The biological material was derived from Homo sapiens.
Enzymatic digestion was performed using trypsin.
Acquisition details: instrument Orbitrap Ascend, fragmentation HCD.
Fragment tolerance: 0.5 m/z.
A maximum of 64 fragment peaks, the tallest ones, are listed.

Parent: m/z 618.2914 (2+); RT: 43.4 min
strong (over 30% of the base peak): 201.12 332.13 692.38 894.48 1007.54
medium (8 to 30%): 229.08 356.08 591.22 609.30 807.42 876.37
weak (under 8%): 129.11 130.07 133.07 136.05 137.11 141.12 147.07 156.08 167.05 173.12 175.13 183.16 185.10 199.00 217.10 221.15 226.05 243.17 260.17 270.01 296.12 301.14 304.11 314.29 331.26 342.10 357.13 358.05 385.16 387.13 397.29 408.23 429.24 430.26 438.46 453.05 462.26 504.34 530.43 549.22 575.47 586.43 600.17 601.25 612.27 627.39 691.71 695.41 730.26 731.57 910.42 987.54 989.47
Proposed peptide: DIISDTSGDFR[+10.0083]
Est. probability: 99%
Other possibilities: none
Modified residues: a heavy SILAC label on R11; Monoisotopic mass: 1234.5705 Da; Precursor error: -1.8 ppm; Explained intensity: 69%; Bond coverage: 8 of 10; Observed mass: 1234.568 Da
Fragment assignments:
ion	m/z
y8	894.48
a2	201.12
y9	1007.54
y2	332.13
y6	692.38
b2	229.08
y7	807.42
y5	591.22
y8-H2O or a9	876.37
p-H2O++	609.30
y4	504.34
y9-H2O	989.47
y1	185.10
b6-H2O	627.39